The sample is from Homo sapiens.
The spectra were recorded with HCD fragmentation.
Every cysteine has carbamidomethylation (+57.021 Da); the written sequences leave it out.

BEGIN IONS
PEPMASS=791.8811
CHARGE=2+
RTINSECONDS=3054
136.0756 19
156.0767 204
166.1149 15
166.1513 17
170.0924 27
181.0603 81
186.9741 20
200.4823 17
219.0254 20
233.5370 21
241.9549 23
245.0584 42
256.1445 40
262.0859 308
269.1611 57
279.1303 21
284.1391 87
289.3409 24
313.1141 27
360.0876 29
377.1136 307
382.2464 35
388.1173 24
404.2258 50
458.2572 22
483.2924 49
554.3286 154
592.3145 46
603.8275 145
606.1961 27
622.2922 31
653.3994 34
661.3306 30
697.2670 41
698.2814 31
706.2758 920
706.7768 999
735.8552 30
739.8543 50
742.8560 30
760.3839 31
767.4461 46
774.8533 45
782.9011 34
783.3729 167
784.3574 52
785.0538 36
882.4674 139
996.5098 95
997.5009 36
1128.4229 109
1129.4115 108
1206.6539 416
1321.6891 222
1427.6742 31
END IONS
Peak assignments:
156.0767: y1 +H
269.1611: y2 +L
382.2464: y3 +L
483.2924: y4 +T
554.3286: y5 +A
653.3994: y6 +V
767.4461: y7 +N
882.4674: y8 +D
996.5098: y9 +N
1206.6539: y11 +PL
603.8275: y11²⁺
1321.6891: y12 +D
262.0859: b2 +NM[Oxidation]
377.1136: b3 +D
1427.6742: b13
245.0584: b2-NH3
313.1141: b3-CH4SO
360.0876: b3-NH3
783.3729: p-NH3²⁺
Best hit: NM[Oxidation]DPLNDNVATLLH (99%)
PTMs: oxidation on M2
Theoretical neutral mass: 1581.7457 Da
Species: Homo sapiens
Neutral mass: 1581.748 Da